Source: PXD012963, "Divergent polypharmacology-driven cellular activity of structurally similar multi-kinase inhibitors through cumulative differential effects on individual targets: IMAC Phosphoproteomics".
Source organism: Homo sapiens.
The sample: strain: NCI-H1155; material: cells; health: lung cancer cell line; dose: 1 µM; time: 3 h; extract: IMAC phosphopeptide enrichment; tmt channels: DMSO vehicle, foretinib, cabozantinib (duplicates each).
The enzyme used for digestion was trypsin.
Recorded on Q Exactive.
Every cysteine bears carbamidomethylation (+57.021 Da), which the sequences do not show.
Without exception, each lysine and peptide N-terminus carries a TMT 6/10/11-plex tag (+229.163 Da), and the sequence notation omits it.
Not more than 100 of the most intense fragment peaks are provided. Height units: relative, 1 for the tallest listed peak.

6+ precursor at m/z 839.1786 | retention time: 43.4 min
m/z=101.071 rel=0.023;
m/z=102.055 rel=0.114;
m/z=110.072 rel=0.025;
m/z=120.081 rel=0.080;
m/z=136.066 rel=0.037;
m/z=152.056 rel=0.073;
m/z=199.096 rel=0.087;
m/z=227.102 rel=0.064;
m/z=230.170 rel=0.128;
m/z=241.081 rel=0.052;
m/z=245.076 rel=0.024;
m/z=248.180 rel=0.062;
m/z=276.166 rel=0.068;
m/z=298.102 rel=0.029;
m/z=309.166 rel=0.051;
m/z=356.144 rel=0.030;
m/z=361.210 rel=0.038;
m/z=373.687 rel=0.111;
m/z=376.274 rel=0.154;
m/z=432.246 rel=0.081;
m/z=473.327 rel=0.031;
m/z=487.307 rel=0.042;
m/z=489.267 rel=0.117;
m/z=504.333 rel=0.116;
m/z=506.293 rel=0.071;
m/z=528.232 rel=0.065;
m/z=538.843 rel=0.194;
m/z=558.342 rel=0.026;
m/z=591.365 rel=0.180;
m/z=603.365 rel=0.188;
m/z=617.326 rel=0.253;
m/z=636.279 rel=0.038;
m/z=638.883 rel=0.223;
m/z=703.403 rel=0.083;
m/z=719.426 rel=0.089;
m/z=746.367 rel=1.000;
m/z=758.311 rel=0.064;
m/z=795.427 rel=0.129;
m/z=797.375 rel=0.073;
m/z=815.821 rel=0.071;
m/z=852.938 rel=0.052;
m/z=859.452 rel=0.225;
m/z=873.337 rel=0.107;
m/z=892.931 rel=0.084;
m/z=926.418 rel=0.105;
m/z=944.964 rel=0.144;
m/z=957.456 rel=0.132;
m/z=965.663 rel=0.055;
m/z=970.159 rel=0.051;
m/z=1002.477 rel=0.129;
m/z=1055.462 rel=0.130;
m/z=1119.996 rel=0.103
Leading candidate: MAGQEIPEEGREVEEFS[Phospho]EDDDEDDS[Phospho]DDS[Phospho]EAEKQSQK (80%)
Peak annotations:
101.071,imm. Q
102.055,imm. E
120.081,imm. F
227.102,int PE
230.170,tag ion
245.076,int ED
356.144,int PEE
361.210,b1
376.274,y1
432.246,b2
487.307,y2-NH3
489.267,b3
504.333,y2
538.843,y5²⁺
558.342,int AEK
591.365,y3
603.365,y6²⁺
617.326,b4
638.883,y7²⁺
703.403,y8²⁺
719.426,y4
746.367,b5
795.427,y10-H3PO4²⁺
852.938,y11-H3PO4²⁺
859.452,b6
892.931,b14²⁺
957.456,b15²⁺